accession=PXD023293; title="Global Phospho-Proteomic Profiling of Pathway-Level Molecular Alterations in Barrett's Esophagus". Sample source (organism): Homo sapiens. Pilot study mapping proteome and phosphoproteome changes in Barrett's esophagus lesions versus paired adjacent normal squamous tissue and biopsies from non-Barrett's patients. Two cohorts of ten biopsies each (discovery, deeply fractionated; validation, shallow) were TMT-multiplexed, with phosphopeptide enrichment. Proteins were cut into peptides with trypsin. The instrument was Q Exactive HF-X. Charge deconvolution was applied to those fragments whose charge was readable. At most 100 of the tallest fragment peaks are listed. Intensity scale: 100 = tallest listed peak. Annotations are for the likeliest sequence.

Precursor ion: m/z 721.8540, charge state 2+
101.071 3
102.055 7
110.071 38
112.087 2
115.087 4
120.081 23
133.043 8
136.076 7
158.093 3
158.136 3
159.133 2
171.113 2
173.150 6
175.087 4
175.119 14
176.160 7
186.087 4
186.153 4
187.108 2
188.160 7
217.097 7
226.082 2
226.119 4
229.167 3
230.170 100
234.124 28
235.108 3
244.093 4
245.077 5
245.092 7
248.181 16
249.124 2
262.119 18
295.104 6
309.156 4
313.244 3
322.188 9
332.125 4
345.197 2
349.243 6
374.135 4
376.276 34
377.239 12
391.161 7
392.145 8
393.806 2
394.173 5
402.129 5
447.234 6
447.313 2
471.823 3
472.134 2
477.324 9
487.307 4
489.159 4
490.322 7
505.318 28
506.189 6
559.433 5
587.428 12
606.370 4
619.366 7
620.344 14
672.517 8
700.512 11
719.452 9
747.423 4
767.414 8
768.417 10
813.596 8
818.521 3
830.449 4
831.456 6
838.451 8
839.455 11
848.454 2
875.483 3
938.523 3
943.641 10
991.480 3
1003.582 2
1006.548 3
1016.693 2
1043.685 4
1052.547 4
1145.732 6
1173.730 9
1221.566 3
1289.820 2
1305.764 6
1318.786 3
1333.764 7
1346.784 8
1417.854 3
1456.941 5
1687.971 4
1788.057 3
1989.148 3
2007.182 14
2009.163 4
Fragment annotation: y1 +K[+229.1629] (376.276); y2 +E (505.318); y3 +D (620.344); y4 +F (767.414); y5 +A (838.451); y7 +DV (1052.547); b2 +NF (262.119); b3 +E (391.161); b4 +D (506.189); y2-18 (487.307); b2-17 (245.092); b3-17 (374.135); b4-17 (489.159); a2 (234.124); int. FED (392.145); imm. E (102.055); imm. F (120.081); tag ion (230.170)
Peptide: NFEDVAFDEK[+229.1629] (confidence 99%)
Modified residues: a TMT 6/10/11-plex tag on K10
Chemical formula: C62[13C]4H96N13[15N]O22
Monoisotopic mass: 1441.6928 Da
Explained intensity: 40%
Protein match: Protein disulfide-isomerase (P4HB, P07237)
Protein positions: 376-385
Organism: Homo sapiens
Neutral mass: 1441.693 Da
Residues the ladder does not order: N1-F2